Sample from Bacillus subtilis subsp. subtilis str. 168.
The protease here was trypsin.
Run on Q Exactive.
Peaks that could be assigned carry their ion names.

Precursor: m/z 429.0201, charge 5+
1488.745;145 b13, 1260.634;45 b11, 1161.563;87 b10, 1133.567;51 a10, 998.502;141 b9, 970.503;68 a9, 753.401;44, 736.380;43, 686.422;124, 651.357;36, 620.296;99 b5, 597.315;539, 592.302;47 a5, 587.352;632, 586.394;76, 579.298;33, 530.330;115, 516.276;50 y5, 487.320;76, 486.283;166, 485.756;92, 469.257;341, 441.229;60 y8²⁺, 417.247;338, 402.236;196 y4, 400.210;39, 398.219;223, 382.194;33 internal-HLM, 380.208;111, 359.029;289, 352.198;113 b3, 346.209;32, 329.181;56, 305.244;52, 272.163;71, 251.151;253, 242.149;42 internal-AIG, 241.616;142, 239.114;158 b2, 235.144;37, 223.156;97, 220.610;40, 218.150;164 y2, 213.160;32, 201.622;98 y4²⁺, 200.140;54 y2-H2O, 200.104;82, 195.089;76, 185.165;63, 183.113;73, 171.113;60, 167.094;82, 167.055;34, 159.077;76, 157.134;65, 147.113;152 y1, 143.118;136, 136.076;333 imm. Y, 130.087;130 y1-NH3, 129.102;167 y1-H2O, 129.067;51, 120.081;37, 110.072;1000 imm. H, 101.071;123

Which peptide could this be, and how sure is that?
1. THLMHAIGHYVIDHNPSAK (near certain, 99%)

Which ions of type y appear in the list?
y1, y2, y4, y5 and y8.